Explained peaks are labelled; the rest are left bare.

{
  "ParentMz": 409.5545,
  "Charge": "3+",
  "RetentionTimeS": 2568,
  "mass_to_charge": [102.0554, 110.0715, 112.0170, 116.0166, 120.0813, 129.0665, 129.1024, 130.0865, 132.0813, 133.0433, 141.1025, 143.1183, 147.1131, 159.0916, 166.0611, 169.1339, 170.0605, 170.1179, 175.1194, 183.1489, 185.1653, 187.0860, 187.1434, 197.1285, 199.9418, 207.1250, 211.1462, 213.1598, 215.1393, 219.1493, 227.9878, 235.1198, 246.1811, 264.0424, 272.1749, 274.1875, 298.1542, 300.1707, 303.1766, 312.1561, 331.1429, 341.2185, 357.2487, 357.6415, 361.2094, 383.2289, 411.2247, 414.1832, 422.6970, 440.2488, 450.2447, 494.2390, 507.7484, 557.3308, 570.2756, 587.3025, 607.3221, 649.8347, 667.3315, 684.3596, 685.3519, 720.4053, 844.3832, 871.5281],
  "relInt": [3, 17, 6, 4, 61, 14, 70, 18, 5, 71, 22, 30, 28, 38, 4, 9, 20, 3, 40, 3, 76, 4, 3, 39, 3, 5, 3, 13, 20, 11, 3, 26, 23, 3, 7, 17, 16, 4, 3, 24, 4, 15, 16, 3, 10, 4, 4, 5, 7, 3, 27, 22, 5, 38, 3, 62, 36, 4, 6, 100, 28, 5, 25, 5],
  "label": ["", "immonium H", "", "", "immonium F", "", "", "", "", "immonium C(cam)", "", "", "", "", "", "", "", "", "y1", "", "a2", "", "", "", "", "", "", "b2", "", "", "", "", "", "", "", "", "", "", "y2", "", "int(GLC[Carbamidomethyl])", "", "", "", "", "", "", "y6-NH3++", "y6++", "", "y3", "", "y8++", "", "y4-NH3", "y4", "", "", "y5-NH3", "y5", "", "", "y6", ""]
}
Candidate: VLGLC[Carbamidomethyl]PHFQR - 99%
Elemental formula: C55H87N17O13S
Calculated monoisotopic mass: 1225.6390 Da
Mass error: +2.2 ppm
Matched intensity: 44%
Bond coverage: 7 of 9
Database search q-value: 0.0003
From protein: AMP-binding protein (TPE_0470, S6A2U2)
Neutral mass: 1225.642 Da
Residues the ladder does not order: V1-L2, G3-L4

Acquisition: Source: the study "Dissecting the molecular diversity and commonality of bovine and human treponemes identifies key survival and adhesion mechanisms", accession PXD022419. Conditions of this sample: organism: Treponema pedis; material: cell pellet. Digestion enzyme: trypsin. Which instrument? Q Exactive.